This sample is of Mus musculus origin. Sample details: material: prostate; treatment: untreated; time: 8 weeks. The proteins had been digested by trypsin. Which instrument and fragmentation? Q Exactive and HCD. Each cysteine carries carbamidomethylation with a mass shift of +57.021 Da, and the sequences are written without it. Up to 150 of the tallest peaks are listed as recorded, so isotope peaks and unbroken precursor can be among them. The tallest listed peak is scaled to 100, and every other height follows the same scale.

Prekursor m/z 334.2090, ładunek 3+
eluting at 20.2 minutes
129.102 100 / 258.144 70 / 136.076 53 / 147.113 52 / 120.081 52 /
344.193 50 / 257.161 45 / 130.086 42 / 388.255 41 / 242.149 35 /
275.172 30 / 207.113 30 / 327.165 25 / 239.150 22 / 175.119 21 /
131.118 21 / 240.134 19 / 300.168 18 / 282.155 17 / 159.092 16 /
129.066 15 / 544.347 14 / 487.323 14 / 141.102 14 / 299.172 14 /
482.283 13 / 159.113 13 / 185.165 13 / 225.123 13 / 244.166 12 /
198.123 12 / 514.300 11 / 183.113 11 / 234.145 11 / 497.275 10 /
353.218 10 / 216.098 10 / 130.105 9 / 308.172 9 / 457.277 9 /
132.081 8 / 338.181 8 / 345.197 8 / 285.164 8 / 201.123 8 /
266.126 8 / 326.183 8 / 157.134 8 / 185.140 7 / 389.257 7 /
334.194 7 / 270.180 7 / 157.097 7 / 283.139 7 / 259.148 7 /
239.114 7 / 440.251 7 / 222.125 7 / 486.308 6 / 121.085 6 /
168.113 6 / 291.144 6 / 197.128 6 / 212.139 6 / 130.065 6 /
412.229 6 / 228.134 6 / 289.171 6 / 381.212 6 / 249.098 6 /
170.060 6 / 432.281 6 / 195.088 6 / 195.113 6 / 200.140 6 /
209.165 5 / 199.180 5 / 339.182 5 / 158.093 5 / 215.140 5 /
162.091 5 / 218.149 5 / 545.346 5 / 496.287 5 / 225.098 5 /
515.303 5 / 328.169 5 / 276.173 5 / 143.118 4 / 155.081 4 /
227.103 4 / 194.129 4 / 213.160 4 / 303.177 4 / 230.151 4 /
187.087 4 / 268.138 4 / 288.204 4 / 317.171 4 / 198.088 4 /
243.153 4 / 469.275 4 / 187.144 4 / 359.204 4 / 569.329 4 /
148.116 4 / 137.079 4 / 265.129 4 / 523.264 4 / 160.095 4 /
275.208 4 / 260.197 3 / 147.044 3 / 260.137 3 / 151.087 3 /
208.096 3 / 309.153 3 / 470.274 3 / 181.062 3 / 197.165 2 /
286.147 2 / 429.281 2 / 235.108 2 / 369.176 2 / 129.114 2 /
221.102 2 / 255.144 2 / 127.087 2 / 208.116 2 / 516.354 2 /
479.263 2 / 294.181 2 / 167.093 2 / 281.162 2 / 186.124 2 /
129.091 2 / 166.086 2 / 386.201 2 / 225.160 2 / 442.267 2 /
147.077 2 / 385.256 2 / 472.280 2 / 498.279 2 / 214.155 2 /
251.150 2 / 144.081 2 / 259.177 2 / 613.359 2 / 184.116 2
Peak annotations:
- 147.113: y1
- 275.172: y2
- 388.255: y3
- 487.323: y4
- 244.166: y4(2+)
- 544.347: y5
- 230.151: b2
- 344.193: b3
- 457.277: b4
- 514.300: b5
- 129.102: y1-H2O
- 130.086: y1-NH3
- 257.161: y2-H2O
- 258.144: y2-NH3
- 212.139: b2-H2O
- 326.183: b3-H2O
- 327.165: b3-NH3
- 440.251: b4-NH3
- 496.287: b5-H2O
- 497.275: b5-NH3
- 429.281: a4
- 270.180: int(LGV)
- 386.201: int(TNLG)
- 148.116: y1 isotope
- 259.148: y2-NH3 isotope
- 276.173: y2 isotope
- 328.169: b3-NH3 isotope
- 345.197: b3 isotope
- 389.257: y3 isotope
- 498.279: b5-NH3 isotope
- 515.303: b5 isotope
- 545.346: y5 isotope
Best match: KTNLGVIQK, very high
Mods: none; Precursor error: -2.5 ppm; Share of listed intensity explained: 42%; Bond coverage: 7 of 8; Source protein: Protein-glutamine gamma-glutamyltransferase 4 (Tgm4, Q8BZH1); Location: 506-514